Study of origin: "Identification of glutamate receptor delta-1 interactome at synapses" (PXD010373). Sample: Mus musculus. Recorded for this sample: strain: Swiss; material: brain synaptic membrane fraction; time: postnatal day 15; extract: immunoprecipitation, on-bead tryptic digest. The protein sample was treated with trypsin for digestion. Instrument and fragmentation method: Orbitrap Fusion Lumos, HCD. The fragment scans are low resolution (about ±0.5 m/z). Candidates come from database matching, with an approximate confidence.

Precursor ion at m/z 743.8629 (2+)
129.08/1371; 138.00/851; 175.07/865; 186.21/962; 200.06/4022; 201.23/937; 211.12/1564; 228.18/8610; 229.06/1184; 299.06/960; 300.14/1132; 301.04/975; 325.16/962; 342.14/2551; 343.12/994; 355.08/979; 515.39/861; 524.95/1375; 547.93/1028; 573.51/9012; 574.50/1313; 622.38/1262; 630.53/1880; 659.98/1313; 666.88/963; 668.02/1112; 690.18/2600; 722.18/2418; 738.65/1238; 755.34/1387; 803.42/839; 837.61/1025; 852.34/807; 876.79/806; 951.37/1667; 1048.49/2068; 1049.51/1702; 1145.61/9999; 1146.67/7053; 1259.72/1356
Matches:
1) NLNPPSSSWEVEK 90%
Mods: none
Formula: C65H99N17O23
Monoisotopic mass: 1485.7100 Da
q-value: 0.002
Protein: 5-azacytidine-induced protein 2 (Azi2, Q9QYP6)
Position in protein: 151-163
Species: Mus musculus
Precursor neutral mass: 1485.711 Da
Ion assignments:
mz,ion
129.08,y1-H2O
200.06,a2
211.12,b2-NH3
228.18,b2
325.16,b3-NH3
342.14,b3
524.95,y9(2+)
573.51,y10(2+)
630.53,y11(2+)
690.18,y5
951.37,y8
1048.49,y9
1049.51,y9 M+1
1145.61,y10
1146.67,y10 M+1
1259.72,y11